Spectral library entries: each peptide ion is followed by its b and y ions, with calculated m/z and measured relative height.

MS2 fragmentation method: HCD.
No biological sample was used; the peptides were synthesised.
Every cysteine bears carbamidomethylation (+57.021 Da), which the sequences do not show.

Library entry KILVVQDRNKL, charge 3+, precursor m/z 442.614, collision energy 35
[
132.102|314 (y1+)
242.186|201 (b2+)
260.197|114 (y2+)
265.674|90 (y4++)
323.188|11 (y5++)
355.270|133 (b3+)
374.240|31 (y3+)
387.217|166 (y6++)
436.751|651 (y7++)
454.339|223 (b4+)
476.801|11 (b8++)
486.285|562 (y8++)
530.341|251 (y4+)
533.822|72 (b9++)
542.827|558 (y9++)
553.407|42 (b5+)
597.870|26 (b10++)
599.369|158 (y10++)
645.368|331 (y5+)
773.426|716 (y6+)
796.493|6 (b7+)
872.495|999 (y7+)
971.563|334 (y8+)
1066.637|4 (b9+)
1084.647|8 (y9+)
]

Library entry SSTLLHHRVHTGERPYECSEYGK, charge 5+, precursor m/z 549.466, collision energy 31
[
147.113|421 (y1+)
175.071|623 (b2+)
204.134|558 (y2+)
367.198|761 (y3+)
583.272|148 (y5+)
667.673|178 (b17+++)
702.325|827 (y17+++)
737.817|186 (y12++)
748.012|999 (y18+++)
785.706|652 (y19+++)
788.341|236 (y13++)
823.401|161 (y20+++)
]

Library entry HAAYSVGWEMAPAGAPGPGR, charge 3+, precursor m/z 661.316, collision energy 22
[
242.137|33 (y5++)
280.140|9 (b3+)
329.193|9 (y3+)
390.212|510 (y9++)
425.730|59 (y10++)
436.706|90 (b8++)
443.204|17 (b4+)
483.267|163 (y5+)
501.227|301 (b9++)
554.305|31 (y6+)
566.748|220 (b10++)
602.266|238 (b11++)
611.326|100 (y7+)
629.304|44 (b6+)
682.363|60 (y8+)
686.311|65 (b13++)
686.326|65 (b7+)
750.340|19 (b15++)
779.416|999 (y9+)
850.453|75 (y10+)
872.405|67 (b8+)
981.493|41 (y11+)
1001.448|308 (b9+)
1132.488|80 (b10+)
1203.525|281 (b11+)
]

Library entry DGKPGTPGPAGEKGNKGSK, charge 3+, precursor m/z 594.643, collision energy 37
[
147.113|159 (y1+)
234.145|77 (y2+)
291.166|353 (y3+)
301.151|178 (b3+)
398.203|147 (b4+)
419.261|302 (y4+)
536.791|238 (y11++)
556.273|139 (b6+)
565.302|160 (y12++)
590.326|152 (y6+)
613.828|999 (y13++)
664.352|145 (y14++)
710.347|150 (b8+)
718.421|150 (y7+)
741.389|591 (y16++)
904.485|125 (y9+)
1072.575|130 (y11+)
1129.596|110 (y12+)
1226.649|244 (y13+)
]

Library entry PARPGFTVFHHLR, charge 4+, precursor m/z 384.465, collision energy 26
[
175.119|299 (y1+)
213.135|408 (y3++)
281.664|264 (y4++)
288.203|341 (y2+)
355.198|258 (y5++)
364.198|93 (b7++)
404.732|81 (y6++)
425.262|591 (y3+)
455.256|124 (y7++)
456.255|161 (y11+++)
479.934|999 (y12+++)
487.266|91 (b9++)
557.301|73 (y9++)
562.321|268 (y4+)
626.341|67 (b6+)
709.389|259 (y5+)
727.389|127 (b7+)
826.457|244 (b8+)
973.525|146 (b9+)
]

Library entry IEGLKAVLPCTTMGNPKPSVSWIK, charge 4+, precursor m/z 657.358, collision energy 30
[
147.113|245 (y1+)
243.134|467 (b2+)
260.197|161 (y2+)
300.155|129 (b3+)
408.734|87 (y7++)
461.292|47 (b9++)
521.308|53 (y9++)
533.308|124 (y4+)
601.636|880 (y16+++)
606.840|114 (y11++)
612.372|84 (b6+)
632.377|49 (y5+)
636.674|65 (b18+++)
639.330|75 (y17+++)
672.353|246 (y18+++)
672.361|246 (y12++)
711.440|683 (b7+)
722.884|327 (y13++)
738.731|70 (y20+++)
773.408|624 (y14++)
795.432|114 (y22+++)
816.461|679 (y7+)
824.524|746 (b8+)
838.447|192 (y23+++)
853.424|398 (y15++)
901.950|999 (y16++)
958.492|107 (y17++)
1041.609|189 (y9+)
]

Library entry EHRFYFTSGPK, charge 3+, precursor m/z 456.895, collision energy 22
[
147.113|64 (y1+)
194.613|13 (y4++)
212.109|19 (b3++)
244.166|69 (y2+)
245.137|86 (y5++)
267.109|103 (b2+)
285.643|43 (b4++)
301.187|127 (y3+)
318.671|127 (y6++)
367.174|225 (b5++)
388.219|429 (y4+)
400.203|36 (y7++)
423.210|30 (b3+)
440.709|149 (b6++)
489.267|999 (y5+)
491.233|60 (b7++)
534.749|22 (b8++)
551.788|759 (y9++)
563.259|91 (b9++)
570.278|42 (b4+)
611.786|43 (b10++)
620.317|218 (y10++)
636.335|884 (y6+)
733.342|57 (b5+)
799.398|147 (y7+)
880.410|36 (b6+)
946.467|41 (y8+)
1125.511|17 (b9+)
]

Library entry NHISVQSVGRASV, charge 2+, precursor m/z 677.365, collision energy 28
[
205.118|16 (y2+)
252.109|999 (b2+)
365.193|536 (b3+)
452.225|77 (b4+)
489.278|97 (y5+)
539.791|23 (b10++)
551.294|38 (b5+)
575.310|47 (b11++)
588.346|38 (y6+)
618.826|58 (b12++)
620.344|141 (y12++)
675.378|151 (y7+)
679.352|38 (b6+)
766.384|18 (b7+)
803.437|257 (y8+)
865.453|14 (b8+)
902.505|150 (y9+)
989.537|808 (y10+)
1102.621|480 (y11+)
]

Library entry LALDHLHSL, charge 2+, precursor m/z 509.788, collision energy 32
[
110.071|255 (imm(H))
132.102|244 (y1+)
185.128|999 (b2+)
219.134|448 (y2+)
298.213|59 (b3+)
303.672|107 (y5++)
356.193|716 (y3+)
361.185|264 (y6++)
400.724|253 (b7++)
413.239|42 (b4+)
417.727|581 (y7++)
444.240|444 (b8++)
453.246|975 (y8++)
469.277|195 (y4+)
550.298|403 (b5+)
606.336|432 (y5+)
663.382|245 (b6+)
721.363|727 (y6+)
800.441|160 (b7+)
834.447|848 (y7+)
887.473|186 (b8+)
905.484|610 (y8+)
]

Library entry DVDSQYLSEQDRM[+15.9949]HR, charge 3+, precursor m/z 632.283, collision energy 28
[
175.119|29 (y1+)
215.103|177 (b2+)
308.161|4 (y4++)
330.130|70 (b3+)
417.162|19 (b4+)
429.704|13 (y6++)
494.225|15 (y7++)
537.741|98 (y8++)
545.220|14 (b5+)
594.283|147 (y9++)
615.314|30 (y4+)
675.815|279 (y10++)
739.844|136 (y11++)
783.360|282 (y12++)
840.873|999 (y13++)
]

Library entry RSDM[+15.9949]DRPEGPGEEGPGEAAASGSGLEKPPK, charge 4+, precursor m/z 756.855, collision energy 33
[
147.113|70 (y1+)
244.166|126 (y2+)
341.218|674 (y3+)
356.224|25 (y6++)
359.167|79 (b3+)
384.734|31 (y7++)
428.250|60 (y8++)
456.761|113 (y9++)
469.313|177 (y4+)
491.541|39 (b13+++)
500.277|149 (y10++)
502.217|98 (b8++)
510.548|53 (b14+++)
530.727|38 (b9++)
535.796|148 (y11++)
542.899|48 (b15+++)
561.906|76 (b16+++)
571.314|73 (y12++)
598.356|54 (y5+)
604.920|185 (b17+++)
606.833|36 (y13++)
607.765|49 (b11++)
621.230|75 (b5+)
628.599|89 (b18+++)
672.286|299 (b12++)
675.957|44 (b20+++)
736.807|442 (b13++)
765.318|999 (b14++)
768.461|159 (y7+)
842.355|471 (b16++)
855.493|92 (y8+)
906.876|682 (b17++)
912.515|377 (y9+)
942.395|442 (b18++)
977.913|301 (b19++)
999.547|458 (y10+)
1013.432|166 (b20++)
1070.584|202 (y11+)
1141.621|115 (y12+)
1212.658|55 (y13+)
]